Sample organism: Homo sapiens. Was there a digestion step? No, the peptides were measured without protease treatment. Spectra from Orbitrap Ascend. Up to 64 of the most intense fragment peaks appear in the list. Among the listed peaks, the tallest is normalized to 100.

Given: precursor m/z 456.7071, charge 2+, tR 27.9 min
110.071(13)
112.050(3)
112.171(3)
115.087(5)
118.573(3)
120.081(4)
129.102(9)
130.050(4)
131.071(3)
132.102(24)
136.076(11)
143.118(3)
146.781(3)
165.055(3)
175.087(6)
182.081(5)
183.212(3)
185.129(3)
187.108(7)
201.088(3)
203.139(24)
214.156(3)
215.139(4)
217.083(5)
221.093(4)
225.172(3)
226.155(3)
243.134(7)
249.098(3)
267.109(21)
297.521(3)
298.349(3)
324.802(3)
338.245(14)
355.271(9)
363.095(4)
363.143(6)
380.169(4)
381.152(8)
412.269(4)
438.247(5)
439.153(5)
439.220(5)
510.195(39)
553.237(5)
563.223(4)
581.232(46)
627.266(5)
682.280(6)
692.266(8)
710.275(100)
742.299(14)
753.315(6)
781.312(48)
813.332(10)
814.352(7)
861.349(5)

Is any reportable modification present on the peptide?
No, none to report.

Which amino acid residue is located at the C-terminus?
Leucine or isoleucine, written L/I.

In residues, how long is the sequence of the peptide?
8 residues.

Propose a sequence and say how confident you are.
HENEAEAL
Confidence in the match: 99%

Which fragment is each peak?
110.07 -> immonium H; 132.10 -> y(1)+; 185.13 -> y(2)-H2O+; 201.09 -> internal EA; 203.14 -> y(2)+; 249.10 -> b(2)-H2O+; 267.11 -> b(2)+; 363.14 -> b(3)-H2O+; 381.15 -> b(3)+; 510.20 -> b(4)+; 553.24 -> a(5)+; 563.22 -> b(5)-H2O+; 581.23 -> b(5)+; 682.28 -> a(6)+; 692.27 -> b(6)-H2O+; 710.28 -> b(6)+; 753.32 -> a(7)+; 781.31 -> b(7)+